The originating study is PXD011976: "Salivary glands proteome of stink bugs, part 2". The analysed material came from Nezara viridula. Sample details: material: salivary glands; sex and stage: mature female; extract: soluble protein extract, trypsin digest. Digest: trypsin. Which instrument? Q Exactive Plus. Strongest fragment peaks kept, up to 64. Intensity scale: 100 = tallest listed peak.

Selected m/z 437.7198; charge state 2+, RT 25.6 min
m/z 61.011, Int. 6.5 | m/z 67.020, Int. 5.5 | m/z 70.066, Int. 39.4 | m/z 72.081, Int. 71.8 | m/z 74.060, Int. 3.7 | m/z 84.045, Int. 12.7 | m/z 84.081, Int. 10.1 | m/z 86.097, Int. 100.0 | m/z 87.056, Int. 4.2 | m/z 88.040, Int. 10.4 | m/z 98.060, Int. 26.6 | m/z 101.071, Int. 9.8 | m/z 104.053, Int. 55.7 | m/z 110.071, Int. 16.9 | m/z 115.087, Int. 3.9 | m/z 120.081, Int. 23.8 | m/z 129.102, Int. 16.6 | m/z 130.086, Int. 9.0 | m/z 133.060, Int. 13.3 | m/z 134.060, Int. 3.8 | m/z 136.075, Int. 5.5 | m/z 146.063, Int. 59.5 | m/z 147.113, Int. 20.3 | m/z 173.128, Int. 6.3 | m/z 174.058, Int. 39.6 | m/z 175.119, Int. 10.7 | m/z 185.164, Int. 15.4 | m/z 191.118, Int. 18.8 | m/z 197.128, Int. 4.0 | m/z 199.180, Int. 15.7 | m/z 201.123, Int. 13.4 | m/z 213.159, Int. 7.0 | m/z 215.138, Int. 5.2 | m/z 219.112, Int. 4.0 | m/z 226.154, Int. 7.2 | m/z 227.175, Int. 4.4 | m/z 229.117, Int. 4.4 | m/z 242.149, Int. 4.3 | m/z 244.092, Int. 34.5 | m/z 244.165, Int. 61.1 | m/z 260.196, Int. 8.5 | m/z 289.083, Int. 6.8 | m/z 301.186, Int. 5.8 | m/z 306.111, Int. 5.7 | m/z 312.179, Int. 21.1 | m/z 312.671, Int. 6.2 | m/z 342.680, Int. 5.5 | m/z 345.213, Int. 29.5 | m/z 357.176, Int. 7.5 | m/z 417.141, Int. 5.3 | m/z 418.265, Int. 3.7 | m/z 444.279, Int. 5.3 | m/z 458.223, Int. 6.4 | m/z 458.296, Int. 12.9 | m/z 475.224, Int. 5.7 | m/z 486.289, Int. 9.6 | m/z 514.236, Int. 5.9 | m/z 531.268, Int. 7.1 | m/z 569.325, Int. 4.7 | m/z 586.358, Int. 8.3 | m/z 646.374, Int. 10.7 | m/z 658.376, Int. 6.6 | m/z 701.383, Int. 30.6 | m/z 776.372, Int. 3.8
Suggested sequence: (+42.01)-MDQITPK (prob. 0.99)
Modified residues: acetylation on the N-terminus; Molecular formula: C37H63N9O13S; Bond coverage: 6 of 6; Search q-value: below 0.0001; Protein match: Spectrin alpha chain (NEZAVI_LOCUS11186, A0A9P0HHY6)
Labelled peaks: imm P (70.07), imm T (74.06), imm Q-NH3 (84.05), imm K-NH3 (84.08), imm L/I (86.10), imm D (88.04), imm Q (101.07), imm M (104.05), y1-H2O+ (129.10), y1-NH3+ (130.09), a1+ (146.06), y1+ (147.11), b1+ (174.06), int IT-H2O (197.13), int IT (215.14), y2-H2O+ (226.15), int QI (242.15), int DQ (244.09), y2+ (244.17), b2+ (289.08), y6-NH3++ (342.68), y3+ (345.21), int DQI (357.18), b3+ (417.14), int DQIT (458.22), y4+ (458.30), y5-NH3+ (569.33), y5+ (586.36), y6+ (701.38)